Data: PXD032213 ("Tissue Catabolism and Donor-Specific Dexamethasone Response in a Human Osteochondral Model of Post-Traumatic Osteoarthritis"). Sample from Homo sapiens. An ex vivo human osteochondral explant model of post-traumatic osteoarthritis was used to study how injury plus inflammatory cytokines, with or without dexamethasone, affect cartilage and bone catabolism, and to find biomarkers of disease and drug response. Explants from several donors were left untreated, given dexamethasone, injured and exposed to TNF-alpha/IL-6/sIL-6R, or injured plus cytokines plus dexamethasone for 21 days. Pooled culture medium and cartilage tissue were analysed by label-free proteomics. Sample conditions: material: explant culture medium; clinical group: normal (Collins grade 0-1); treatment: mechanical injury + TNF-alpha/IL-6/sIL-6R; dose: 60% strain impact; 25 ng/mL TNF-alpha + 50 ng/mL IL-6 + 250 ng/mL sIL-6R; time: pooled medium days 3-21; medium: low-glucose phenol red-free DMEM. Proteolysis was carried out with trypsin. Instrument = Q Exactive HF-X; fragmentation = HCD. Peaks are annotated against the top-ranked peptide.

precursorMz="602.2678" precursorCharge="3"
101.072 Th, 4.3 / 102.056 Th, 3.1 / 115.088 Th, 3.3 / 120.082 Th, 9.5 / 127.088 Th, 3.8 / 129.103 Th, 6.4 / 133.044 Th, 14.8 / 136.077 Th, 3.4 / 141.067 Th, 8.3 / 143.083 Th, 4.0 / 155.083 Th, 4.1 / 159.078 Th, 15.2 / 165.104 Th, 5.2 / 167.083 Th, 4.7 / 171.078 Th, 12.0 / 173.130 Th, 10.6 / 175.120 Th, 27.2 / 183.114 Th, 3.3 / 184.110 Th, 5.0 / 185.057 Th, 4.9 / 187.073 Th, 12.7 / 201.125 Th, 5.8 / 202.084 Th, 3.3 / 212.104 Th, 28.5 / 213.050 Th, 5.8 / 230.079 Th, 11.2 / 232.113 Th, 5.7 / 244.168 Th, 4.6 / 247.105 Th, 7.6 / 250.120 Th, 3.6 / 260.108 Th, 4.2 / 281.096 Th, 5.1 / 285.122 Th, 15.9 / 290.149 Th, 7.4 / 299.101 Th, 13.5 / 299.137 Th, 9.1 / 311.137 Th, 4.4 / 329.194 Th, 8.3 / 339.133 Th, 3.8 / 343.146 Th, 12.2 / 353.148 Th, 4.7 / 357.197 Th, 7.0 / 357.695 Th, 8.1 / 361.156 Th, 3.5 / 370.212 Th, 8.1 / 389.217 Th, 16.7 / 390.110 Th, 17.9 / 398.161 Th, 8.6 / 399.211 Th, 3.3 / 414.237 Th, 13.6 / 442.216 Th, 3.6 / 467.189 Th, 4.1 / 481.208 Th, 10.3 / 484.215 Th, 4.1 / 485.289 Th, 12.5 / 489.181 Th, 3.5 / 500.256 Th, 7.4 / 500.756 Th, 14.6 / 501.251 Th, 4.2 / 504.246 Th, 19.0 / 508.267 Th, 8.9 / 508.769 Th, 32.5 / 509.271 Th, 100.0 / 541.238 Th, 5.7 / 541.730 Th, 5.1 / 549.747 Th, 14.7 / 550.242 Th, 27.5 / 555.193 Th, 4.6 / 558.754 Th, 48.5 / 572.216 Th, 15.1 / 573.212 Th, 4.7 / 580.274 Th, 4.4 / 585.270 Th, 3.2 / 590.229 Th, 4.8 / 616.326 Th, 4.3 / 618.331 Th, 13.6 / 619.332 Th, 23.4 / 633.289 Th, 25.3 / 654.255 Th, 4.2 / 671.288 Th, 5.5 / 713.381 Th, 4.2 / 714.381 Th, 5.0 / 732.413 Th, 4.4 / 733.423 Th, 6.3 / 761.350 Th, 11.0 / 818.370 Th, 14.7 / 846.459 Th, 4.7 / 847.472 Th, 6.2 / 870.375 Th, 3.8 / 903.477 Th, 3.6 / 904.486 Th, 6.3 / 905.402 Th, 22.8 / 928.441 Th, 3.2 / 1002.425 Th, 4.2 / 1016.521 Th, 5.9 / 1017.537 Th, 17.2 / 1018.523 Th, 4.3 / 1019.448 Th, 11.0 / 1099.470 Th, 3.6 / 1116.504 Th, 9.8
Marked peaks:
* 175.120 = y1 +R
* 290.149 = y2 +D
* 389.217 = y3 +V
* 504.246 = y4 +D
* 633.289 = y5 +E
* 761.350 = y6 +Q
* 818.370 = y7 +G
* 905.402 = y8 +S
* 1019.448 = y9 +N
* 1116.504 = y10 +P
* 558.754 = y10²⁺
* 230.079 = b2 +DN
* 390.110 = b3 +C(cam)
* 489.181 = b4 +V
* 590.229 = b5 +T
* 1002.425 = y9-NH3
* 1099.470 = y10-NH3
* 549.747 = y10-H2O²⁺
* 550.242 = y10-NH3²⁺
* 213.050 = b2-NH3
* 572.216 = b5-H2O
* 671.288 = b6-H2O
* 202.084 = a2
* 299.137 = internal PNS
* 343.146 = internal C(cam)VT-H2O
* 361.156 = internal C(cam)VT
* 101.072 = Q immonium
* 102.056 = E immonium
* 133.044 = C(cam) immonium
Plausible peptides:
* DNC(cam)VTVPNSGQEDVDR (prob. 99%)
Formula: C70H113N23O31S
Precursor mass error: +6.8 ppm
Share of listed intensity explained: 37%
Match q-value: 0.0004
Protein match: Cartilage oligomeric matrix protein (COMP, P49747)
Protein's organism: Homo sapiens
Observed mass: 1803.782 Da